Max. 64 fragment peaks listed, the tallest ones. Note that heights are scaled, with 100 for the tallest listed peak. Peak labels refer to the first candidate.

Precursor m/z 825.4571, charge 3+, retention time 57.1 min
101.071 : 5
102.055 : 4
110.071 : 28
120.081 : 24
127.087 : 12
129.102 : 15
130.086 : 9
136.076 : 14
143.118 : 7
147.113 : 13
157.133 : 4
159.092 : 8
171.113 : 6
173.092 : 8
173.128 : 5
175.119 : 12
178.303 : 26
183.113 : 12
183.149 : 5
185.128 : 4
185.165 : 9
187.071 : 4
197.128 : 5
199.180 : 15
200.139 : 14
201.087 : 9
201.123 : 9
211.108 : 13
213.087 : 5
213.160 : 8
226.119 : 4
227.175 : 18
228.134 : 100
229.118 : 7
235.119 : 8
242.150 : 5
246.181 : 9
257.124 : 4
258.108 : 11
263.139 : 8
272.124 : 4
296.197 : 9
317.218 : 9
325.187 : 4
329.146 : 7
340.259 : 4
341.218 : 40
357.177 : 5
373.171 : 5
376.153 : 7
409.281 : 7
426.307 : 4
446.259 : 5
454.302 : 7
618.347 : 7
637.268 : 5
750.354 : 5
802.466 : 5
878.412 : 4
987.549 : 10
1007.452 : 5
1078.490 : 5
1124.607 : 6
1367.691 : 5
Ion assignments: {"y(1) +K": 147.113, "y(2) +V": 246.181, "y(3) +A": 317.218, "y(4) +E": 446.259, "y(6) +TA": 618.347, "y(8) +AI": 802.466, "y(10) +GQ": 987.549, "y(11) +H": 1124.607, "y(13) +DQ": 1367.691, "b(2) +LN": 228.134, "b(3) +I": 341.218, "b(4) +I": 454.302, "y(1)-H2O": 129.102, "y(1)-NH3": 130.086, "b(2)-NH3": 211.108, "a(2)": 200.139, "a(4)": 426.307, "VA-CO internal": 143.118, "AI-CO internal": 157.133, "VA internal": 171.113, "TA internal": 173.092, "AI internal": 185.128, "LV-CO internal": 185.165, "EG internal": 187.071, "II-CO internal": 199.180, "AE internal": 201.087, "ID-CO internal": 201.123, "LV internal": 213.160, "II internal": 227.175, "ID internal": 229.118, "GAI internal": 242.150, "GQA internal": 257.124, "AEG internal": 258.108, "AEA internal": 272.124, "AEGA internal": 329.146, "IIL internal": 340.259, "IDQ internal": 357.177, "TAEA internal": 373.171, "Imm-Q": 101.071, "Imm-E": 102.055, "Imm-H": 110.071}
Match: LNIILVAEGAIDQHGQAITAEAVK
ID confidence: 0.99
Monoisotopic mass: 2473.3540 Da
Precursor error: -1.8 ppm
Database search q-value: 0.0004
Residues whose order the peaks leave open: L1-N2, L5-I11, D12-Q13, G15-Q16, A17-I18, T19-A20

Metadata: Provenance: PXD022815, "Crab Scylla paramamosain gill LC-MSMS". The origin of the sample is Scylla paramamosain. Digested with trypsin. Run on Orbitrap Fusion Lumos, fragmented with HCD.